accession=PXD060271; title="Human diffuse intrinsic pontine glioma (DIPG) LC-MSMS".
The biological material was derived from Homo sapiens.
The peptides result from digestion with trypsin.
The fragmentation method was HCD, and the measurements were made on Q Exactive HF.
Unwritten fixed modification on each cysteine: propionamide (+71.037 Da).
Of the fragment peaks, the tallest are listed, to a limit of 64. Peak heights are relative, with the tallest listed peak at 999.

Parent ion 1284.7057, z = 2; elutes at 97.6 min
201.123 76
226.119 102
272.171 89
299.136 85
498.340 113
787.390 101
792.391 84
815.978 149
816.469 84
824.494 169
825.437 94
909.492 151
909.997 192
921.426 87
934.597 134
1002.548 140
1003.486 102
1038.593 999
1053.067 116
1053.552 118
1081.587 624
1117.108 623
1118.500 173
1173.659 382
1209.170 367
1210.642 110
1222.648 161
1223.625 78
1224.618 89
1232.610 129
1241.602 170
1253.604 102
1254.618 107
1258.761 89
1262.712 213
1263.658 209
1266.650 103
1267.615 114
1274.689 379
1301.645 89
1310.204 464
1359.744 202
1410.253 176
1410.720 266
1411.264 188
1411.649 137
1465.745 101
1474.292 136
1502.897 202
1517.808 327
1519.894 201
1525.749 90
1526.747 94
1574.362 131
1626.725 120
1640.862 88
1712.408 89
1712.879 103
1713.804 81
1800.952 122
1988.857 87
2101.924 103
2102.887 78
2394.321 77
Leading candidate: TYLDWLEQPFPGAVPSLRPLLR (prob. 90%)
Calculated monoisotopic mass: 2567.3900 Da
Error: +2.7 ppm
Backbone bonds with an ion: 6 of 21
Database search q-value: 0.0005
Protein's organism: Homo sapiens
Annotation:
498.34: y4
1519.89: y14
824.49: y15²⁺
1038.59: y18²⁺
792.39: b6
921.43: b7
2394.32: b21
934.60: y8-NH3
1258.76: y12-NH3
1502.90: y14-NH3
815.98: y15-NH3²⁺
226.12: int. PGA